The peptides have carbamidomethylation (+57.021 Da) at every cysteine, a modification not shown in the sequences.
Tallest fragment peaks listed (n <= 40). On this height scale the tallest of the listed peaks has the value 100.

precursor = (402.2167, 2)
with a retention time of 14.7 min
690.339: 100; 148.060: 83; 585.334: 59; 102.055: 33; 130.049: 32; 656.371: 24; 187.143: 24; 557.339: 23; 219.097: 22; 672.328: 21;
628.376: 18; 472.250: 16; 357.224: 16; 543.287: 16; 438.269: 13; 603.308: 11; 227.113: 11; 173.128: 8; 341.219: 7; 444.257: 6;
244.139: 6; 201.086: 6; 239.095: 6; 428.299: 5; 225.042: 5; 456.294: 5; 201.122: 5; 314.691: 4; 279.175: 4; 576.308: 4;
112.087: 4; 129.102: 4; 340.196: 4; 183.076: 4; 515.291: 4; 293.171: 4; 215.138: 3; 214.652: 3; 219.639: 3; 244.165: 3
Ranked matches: {"ISRVEAE": 0.99}
PTMs: none
Molecular formula: C33H58N10O13
Mass error: +0.5 ppm
Neutral mass: 802.419 Da
Cleavage: one end was not made by the enzyme
Interpreted peaks: immonium E = 102.055, immonium R-NH3 = 112.087, y1-H2O = 130.049, y1 = 148.060, a2 = 173.128, y2-H2O = 201.086, b2 = 201.122, y2 = 219.097, int(SR) = 244.139, b5 2+ = 293.171, b3-NH3 = 340.196, b3 = 357.224, a4 = 428.299, b4 = 456.294, int(SRVE) = 472.250, a5 = 557.339, b5 = 585.334, y5 = 603.308, a6 = 628.376, b6 = 656.371, y6-H2O = 672.328, y6 = 690.339

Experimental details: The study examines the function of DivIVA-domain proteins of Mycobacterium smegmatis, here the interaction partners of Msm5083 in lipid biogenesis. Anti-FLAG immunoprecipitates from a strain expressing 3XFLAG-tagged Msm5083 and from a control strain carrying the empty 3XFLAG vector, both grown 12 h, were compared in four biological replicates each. The protein sample was treated with trypsin for digestion. Acquired on orbitrap with HCD.